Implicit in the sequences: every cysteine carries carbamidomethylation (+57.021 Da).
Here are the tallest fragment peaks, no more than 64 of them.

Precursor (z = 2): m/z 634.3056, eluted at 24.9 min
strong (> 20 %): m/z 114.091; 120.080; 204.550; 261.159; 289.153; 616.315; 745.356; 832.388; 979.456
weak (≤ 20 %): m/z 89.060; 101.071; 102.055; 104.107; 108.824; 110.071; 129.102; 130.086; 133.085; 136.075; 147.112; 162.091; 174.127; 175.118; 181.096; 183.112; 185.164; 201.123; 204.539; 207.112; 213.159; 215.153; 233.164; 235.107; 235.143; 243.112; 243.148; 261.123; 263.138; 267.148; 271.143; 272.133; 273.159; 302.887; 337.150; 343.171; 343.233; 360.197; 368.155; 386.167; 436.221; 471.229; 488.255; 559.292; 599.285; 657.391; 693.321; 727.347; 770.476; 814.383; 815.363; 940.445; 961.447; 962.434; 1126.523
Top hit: (ac)-VFFSEGAQANR
Probability correct: 0.80
Measured neutral mass: 1266.597 Da
Fragment matches: 101.071 (imm. Q), 102.055 (imm. E), 114.091 (a1), 120.080 (imm. F), 175.118 (y1), 207.112 (FS-CO internal), 235.107 (FS internal), 261.159 (a2), 271.143 (b2-H2O), 272.133 (y2-NH3), 289.153 (b2), 343.171 (y3-NH3), 360.197 (y3), 386.167 (EGAQ internal), 436.221 (b3), 471.229 (y4-NH3), 488.255 (y4), 559.292 (y5), 599.285 (y6-NH3), 616.315 (y6), 727.347 (y7-H2O), 745.356 (y7), 814.383 (y8-H2O), 815.363 (y8-NH3), 832.388 (y8), 979.456 (b9), 1126.523 (y10)

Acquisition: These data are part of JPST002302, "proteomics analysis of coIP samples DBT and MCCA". The biological material was derived from Mus musculus. Digest: trypsin. Fragment spectra were generated by HCD and measured on Q Exactive.